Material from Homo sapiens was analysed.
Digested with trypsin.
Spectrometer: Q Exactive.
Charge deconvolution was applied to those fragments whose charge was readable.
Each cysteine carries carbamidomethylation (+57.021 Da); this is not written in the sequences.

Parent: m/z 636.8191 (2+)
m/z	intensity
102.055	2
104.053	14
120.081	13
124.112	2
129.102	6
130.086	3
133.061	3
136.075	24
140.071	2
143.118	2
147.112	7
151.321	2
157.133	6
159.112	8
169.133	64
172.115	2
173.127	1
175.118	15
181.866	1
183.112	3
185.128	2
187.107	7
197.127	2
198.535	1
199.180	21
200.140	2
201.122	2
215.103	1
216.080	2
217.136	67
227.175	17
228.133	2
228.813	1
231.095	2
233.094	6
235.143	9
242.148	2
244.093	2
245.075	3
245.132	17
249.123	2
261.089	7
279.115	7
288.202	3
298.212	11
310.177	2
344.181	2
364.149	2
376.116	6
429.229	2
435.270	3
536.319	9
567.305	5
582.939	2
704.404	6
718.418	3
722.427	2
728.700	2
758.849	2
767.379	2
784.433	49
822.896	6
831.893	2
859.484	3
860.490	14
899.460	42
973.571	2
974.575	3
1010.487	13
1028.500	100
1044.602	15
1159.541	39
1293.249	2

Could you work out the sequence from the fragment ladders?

Precursor record: m/z 636.8191 | charge 2+ | neutral mass 1271.624 Da.

y fragments, read from the C-terminus, starting with one water and one proton (19.018):
y1 175.118: +156.100 = R
y2 288.202: +113.084 = L/I
y3 435.270: +147.068 = F
y4 536.319: +101.049 = T
y6 784.433: +248.114 = a gap (could be F + T, in either order)
y7 899.460: +115.027 = D
y8 1028.500: +129.040 = E
y9 1159.541: +131.041 = M
Gap between the last y ion and the whole peptide (MH+): 113.09 = L/I

Sequence with mass gaps: LMED[248.114]TFLR. L is written for L/I.

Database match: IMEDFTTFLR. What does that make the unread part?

248.114: FT, 248.116 by calculation
Calculated mass 1271.622 Da; observed 1271.624 Da.

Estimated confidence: 0.99
Labelled peaks: 175.12 -> y1, 288.20 -> y2, 435.27 -> y3, 536.32 -> y4, 784.43 -> y6, 899.46 -> y7, 1028.50 -> y8, 1159.54 -> y9, 245.13 -> b2, 310.18 -> y5-H2O 2+, 1010.49 -> y8-H2O, 217.14 -> a2, 233.09 -> internal ME-CO, 245.08 -> internal ED, 249.12 -> internal FT, 261.09 -> internal ME, 364.15 -> internal DFT, 376.12 -> internal MED, 102.06 -> E immonium, 104.05 -> M immonium, 120.08 -> F immonium